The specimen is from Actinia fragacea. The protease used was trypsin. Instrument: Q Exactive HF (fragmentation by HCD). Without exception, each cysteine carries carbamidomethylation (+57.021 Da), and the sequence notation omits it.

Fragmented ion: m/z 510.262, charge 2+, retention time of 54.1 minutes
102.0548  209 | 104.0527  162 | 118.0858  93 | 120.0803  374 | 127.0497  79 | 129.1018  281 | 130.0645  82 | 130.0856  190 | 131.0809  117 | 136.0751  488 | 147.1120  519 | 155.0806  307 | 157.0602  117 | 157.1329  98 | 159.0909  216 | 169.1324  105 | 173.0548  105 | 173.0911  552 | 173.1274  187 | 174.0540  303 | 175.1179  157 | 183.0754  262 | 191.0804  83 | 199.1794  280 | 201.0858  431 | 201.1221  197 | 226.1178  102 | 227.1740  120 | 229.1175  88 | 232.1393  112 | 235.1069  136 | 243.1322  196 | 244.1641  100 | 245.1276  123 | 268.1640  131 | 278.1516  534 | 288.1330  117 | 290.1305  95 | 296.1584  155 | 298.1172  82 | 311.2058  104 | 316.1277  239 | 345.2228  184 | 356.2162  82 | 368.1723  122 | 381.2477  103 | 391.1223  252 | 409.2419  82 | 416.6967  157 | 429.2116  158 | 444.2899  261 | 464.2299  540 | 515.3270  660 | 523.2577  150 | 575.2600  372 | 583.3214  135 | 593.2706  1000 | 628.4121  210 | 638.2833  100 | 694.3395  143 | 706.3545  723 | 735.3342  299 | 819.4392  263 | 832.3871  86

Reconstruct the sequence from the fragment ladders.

Precursor neutral mass is 1018.509 Da (m/z 510.262, charge state 2+).

With water plus a proton (19.018) as the starting point, the y ladder from the C-terminus reads:
y1 147.1120: +128.0942 = K
y2 278.1516: +131.0396 = M
y3 464.2299: +186.0783 = W
y4 593.2706: +129.0407 = E
y5 706.3545: +113.0839 = L/I
y6 819.4392: +113.0847 = L/I
The gap from the last y ion to the whole peptide (MH+) is 200.08, which corresponds to a gap, perhaps A + E

Putting the steps together: <gap 200.08>LLEWMK. This is not a full sequence. Each L may be isoleucine.

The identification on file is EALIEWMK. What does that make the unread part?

200.08: EA, 200.080 by calculation
Its calculated mass is 1018.516 Da, and the precursor gives 1018.509.

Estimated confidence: very strong
Peak labels: 593.2706 is y4 | 706.3545 is y5 | 173.0911 is a2 | 464.2299 is y3 | 278.1516 is y2 | 147.1120 is y1 | 201.0858 is b2 | 575.2600 is y4-H2O | 129.1018 is y1-H2O | 199.1794 is int. LI-CO | 819.4392 is y6 | 183.0754 is b2-H2O | 316.1277 is int. EW | 159.0909 is immonium W | 102.0548 is a1 | 243.1322 is int. IE | 130.0856 is y1-NH3 | 104.0527 is immonium M | 429.2116 is int. IEW | 296.1584 is b3-H2O | 227.1740 is int. LI | 288.1330 is y4-H2O²⁺ | 409.2419 is b4-H2O | 298.1172 is int. EW-H2O | 356.2162 is int. LIE